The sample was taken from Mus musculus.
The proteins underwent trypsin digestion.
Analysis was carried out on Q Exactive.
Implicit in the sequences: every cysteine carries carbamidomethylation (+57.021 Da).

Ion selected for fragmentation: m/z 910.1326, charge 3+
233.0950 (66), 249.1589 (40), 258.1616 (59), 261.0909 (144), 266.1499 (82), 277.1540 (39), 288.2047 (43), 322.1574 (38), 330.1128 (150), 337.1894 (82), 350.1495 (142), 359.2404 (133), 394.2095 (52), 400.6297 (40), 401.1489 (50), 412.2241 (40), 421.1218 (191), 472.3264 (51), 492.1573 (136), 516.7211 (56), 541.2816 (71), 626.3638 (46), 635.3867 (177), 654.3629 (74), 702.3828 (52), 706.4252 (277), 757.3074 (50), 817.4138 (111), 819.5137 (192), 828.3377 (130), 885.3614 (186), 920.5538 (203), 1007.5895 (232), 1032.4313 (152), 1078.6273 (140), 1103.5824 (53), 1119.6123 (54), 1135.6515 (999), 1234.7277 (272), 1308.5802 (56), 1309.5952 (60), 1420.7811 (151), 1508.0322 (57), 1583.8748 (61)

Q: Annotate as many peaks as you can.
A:
1135.6515 → y11
706.4252 → y6
1234.7277 → y12
1007.5895 → y9
920.5538 → y8
819.5137 → y7
421.1218 → b3
885.3614 → b9
635.3867 → y5
1032.4313 → b10
1420.7811 → y13
261.0909 → b2
350.1495 → internal-YW
1078.6273 → y10
492.1573 → b4
359.2404 → y3
828.3377 → b8
337.1894 → internal-APPA
266.1499 → internal-APP
541.2816 → internal-PPAAGF
233.0950 → a2
1583.8748 → y14
1308.5802 → b12
394.2095 → internal-PPAAG
702.3828 → y13-NH3^2
472.3264 → y4
757.3074 → b7
288.2047 → y2
249.1589 → internal-LY-CO
277.1540 → internal-LY
322.1574 → internal-YW-CO

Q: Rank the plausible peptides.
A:
  MECAPPAAGFLYWVGASTIAYLALR (confidence 99%)

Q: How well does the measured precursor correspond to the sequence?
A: The theoretical m/z is 910.1257, which gives an error of +7.6 ppm.

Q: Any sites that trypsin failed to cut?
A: No, none.

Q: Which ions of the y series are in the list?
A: y2, y3, y4, y5, y6, y7, y8, y9, y10, y11, y12, y13 and y14.

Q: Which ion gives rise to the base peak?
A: m/z 1135.6515, ion y11, the last 11 residues (GASTIAYLALR), charge 1+.